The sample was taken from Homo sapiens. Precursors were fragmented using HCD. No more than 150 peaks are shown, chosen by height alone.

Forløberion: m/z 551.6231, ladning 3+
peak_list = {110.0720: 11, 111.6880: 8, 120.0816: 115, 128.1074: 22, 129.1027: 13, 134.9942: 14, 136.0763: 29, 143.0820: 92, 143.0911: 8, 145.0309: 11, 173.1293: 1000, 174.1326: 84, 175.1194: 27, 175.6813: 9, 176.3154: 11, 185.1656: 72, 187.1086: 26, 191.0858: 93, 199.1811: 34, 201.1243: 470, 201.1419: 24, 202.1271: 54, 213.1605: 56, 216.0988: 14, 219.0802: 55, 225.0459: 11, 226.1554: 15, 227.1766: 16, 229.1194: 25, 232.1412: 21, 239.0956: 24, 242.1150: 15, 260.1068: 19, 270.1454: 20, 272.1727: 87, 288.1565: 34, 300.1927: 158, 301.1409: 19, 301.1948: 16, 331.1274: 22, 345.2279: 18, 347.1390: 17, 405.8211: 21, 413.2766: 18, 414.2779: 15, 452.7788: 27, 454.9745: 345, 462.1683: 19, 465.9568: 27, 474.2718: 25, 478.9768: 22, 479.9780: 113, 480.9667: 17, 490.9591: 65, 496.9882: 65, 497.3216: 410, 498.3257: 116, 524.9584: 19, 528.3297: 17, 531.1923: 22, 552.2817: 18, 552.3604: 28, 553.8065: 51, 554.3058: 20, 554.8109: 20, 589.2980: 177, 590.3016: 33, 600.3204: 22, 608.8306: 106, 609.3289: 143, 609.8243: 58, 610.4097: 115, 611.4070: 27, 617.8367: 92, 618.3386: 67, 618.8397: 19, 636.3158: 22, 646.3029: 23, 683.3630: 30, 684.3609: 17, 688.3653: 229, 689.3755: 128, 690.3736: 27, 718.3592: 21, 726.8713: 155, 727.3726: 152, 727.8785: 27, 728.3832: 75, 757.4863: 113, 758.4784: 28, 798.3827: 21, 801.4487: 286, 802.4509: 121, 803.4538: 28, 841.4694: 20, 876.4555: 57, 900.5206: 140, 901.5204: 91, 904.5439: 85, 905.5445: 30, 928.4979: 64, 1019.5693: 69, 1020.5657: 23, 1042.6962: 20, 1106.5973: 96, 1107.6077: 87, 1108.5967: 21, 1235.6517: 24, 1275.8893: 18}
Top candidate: SISMQSDFFLPKPR [99%]
Molecular formula: C75H117N19O21S
Protein match: Protein cramped-like (CRAMP1, Q96RY5)
Taxon: Homo sapiens
Order taken from the database: S1-I2, P11-K12
Peak annotations: 173.1293 [a(2)], 201.1243 [b(2)], 497.3216 [y(4)], 726.8713 [y(12) 2+], 727.3726 [y(12) 2+ M+1], 609.3289 [y(10)-NH3 2+], 498.3257 [y(4) M+1], 120.0816 [F immonium], 610.4097 [y(5)], 608.8306 [y(10)-H2O 2+], 1106.5973 [y(9)], 191.0858 [internal SM-CO], 617.8367 [y(10) 2+], 272.1727 [y(2)], 1107.6077 [y(9) M+1], 904.5439 [y(7)], 174.1326 [a(2) M+1], 1019.5693 [y(8)], 618.3386 [y(10) 2+ M+1], 219.0802 [internal SM], 202.1271 [b(2) M+1], 553.8065 [y(9) 2+], 288.1565 [b(3)], 905.5445 [y(7) M+1], 683.3630 [y(11) 2+], 452.7788 [y(7) 2+], 175.1194 [y(1)], 727.8785 [y(12) 2+ M+2], 1020.5657 [y(8) M+1], 331.1274 [internal QSD], 718.3592 [y(12)-NH3 2+], 554.8109 [y(9) 2+ M+2], 270.1454 [b(3)-H2O], 554.3058 [y(9) 2+ M+1], 260.1068 [internal MQ], 462.1683 [internal MQSD], 618.8397 [y(10) 2+ M+2], 347.1390 [internal SMQ], 226.1554 [internal PK], 216.0988 [internal QS]